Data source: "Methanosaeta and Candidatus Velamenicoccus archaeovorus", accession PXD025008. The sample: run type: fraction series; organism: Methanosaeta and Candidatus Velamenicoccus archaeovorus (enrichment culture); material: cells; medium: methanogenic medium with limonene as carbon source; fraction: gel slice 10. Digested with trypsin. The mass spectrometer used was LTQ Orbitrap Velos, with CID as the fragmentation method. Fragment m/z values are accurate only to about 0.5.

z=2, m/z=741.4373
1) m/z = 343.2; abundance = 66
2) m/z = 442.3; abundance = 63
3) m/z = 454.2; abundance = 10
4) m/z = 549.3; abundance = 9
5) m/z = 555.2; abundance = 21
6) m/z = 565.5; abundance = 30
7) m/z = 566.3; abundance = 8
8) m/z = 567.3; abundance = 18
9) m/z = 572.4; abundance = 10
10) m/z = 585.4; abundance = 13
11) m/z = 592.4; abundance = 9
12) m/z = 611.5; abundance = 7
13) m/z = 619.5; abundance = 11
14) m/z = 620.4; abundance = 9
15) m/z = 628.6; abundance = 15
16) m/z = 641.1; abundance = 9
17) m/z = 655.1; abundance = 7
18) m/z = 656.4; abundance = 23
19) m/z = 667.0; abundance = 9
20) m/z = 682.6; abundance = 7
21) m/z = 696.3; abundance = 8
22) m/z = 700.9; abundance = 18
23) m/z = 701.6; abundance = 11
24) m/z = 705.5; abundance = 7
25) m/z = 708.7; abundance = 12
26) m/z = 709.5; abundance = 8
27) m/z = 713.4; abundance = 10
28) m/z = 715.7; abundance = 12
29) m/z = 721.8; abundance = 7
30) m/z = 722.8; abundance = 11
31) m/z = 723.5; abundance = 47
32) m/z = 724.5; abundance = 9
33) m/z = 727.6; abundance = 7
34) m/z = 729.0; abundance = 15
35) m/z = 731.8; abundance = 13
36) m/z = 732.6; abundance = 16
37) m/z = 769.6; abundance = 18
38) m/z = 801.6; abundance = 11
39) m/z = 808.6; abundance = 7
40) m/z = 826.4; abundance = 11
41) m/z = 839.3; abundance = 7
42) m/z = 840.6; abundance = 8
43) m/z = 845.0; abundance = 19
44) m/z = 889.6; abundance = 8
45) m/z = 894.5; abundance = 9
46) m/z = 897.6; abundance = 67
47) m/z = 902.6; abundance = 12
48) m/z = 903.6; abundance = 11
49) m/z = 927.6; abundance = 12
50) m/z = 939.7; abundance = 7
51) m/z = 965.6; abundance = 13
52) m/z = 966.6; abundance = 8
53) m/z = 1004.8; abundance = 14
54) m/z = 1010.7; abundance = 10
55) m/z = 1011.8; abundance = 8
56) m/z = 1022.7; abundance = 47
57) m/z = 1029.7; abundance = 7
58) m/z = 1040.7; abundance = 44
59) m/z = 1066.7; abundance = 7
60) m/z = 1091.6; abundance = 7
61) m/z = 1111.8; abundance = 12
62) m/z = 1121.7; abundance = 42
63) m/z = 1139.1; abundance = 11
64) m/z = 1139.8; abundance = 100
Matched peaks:
343.2 y3 or a3
442.3 y4
454.2 b4-H2O
567.3 b5-H2O
585.4 b5
611.5 y11-H2O^2+
656.4 y6
696.3 b6-NH3
713.4 b6
732.6 p-H2O^2+
769.6 y7
808.6 b7-H2O
826.4 b7
897.6 y8
927.6 b8
1010.7 y9
1011.8 y9 isotope
1022.7 b9-H2O
1040.7 b9
1111.8 y10
1121.7 b10-H2O
1139.8 b10
What it could be:
  ELQTIQLTLVPAR | 0.99
Monoisotopic mass: 1480.8613 Da; Error: -0.9 ppm; Share of listed intensity explained: 56%; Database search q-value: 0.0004; Neutral mass: 1480.860 Da